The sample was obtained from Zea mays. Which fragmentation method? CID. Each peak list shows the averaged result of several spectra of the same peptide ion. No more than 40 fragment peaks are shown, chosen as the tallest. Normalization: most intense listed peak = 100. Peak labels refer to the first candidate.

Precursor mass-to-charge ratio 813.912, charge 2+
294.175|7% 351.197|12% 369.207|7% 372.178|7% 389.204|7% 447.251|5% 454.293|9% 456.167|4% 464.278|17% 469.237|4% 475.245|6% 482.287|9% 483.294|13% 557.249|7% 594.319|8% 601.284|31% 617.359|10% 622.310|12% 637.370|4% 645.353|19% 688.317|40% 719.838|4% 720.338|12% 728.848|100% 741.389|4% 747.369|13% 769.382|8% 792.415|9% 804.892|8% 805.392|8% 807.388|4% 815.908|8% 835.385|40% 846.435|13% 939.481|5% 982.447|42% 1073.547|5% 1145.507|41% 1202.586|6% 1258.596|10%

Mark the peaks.
389.204: y3 +QNK, 601.284: y5 +PD, 688.317: y6 +S, 835.385: y7 +F, 982.447: y8 +F, 1145.507: y9 +Y, 1258.596: y10 +L, 728.848: y12++ +PT, 369.207: b4, 482.287: b5 +L, 645.353: b6 +Y, 792.415: b7 +F, 939.481: b8 +F, 372.178: y3-NH3, 719.838: y12-H2O++, 720.338: y12-NH3++, 351.197: b4-H2O, 464.278: b5-H2O, 454.293: a5, 617.359: a6, 804.892: parent-H2O++, 805.392: parent-NH3++, 475.245: int(PTLY), 622.310: int(PTLYF), 769.382: int(PTLYFF)

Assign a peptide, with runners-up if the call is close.
GLPTLYFFSPDQNK (confidence 99%)

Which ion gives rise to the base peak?
What appears at m/z 728.848 is y12++, namely the last 12 residues (PTLYFFSPDQNK), charge 2+.

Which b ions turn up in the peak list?
b4, b5, b6, b7 and b8.